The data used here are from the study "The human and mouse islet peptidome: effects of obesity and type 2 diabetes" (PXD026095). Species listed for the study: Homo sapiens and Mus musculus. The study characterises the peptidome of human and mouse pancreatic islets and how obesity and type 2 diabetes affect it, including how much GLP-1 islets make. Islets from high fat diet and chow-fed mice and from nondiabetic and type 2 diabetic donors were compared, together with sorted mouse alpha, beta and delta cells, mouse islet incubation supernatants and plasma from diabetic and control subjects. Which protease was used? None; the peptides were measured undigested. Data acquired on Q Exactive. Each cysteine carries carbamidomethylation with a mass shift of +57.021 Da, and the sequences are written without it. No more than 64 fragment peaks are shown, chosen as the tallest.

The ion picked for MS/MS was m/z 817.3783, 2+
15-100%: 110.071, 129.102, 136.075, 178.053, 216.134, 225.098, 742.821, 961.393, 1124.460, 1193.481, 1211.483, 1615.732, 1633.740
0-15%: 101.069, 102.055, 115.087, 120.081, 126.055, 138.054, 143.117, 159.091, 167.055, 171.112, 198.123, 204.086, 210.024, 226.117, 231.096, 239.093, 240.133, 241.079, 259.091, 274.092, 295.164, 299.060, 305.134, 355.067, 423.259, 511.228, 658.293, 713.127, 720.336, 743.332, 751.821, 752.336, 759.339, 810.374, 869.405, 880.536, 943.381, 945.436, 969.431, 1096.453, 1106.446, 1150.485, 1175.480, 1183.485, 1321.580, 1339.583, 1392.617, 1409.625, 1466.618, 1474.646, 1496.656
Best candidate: HSQGTFTSDYSKYL [99%]
Mods: none
Monoisotopic mass: 1632.7420 Da
Precursor mass error: +0.0 ppm
Explained intensity: 55%
Bond coverage: 9 of 13
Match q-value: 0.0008
Precursor neutral mass: 1632.742 Da
Order not fixed by the main ion series: H1-S2, Q3-T5, S8-D9
Assigned peaks: 1633.74 (parent); 110.07 (imm. H); 1211.48 (b11); 961.39 (b9); 216.13 (int(SK)); 136.08 (imm. Y); 225.10 (b2); 1124.46 (b10); 1193.48 (b11-H2O); 742.82 (b13-H2O^2); 751.82 (b13^2); 1339.58 (b12); 658.29 (b6); 423.26 (y3); 295.16 (y2); 120.08 (imm. F); 1321.58 (b12-H2O); 101.07 (imm. Q); 943.38 (b9-H2O); 198.12 (int(SK-H2O)); 759.34 (b7); 1106.45 (b10-H2O); 1392.62 (y12-NH3); 511.23 (b5)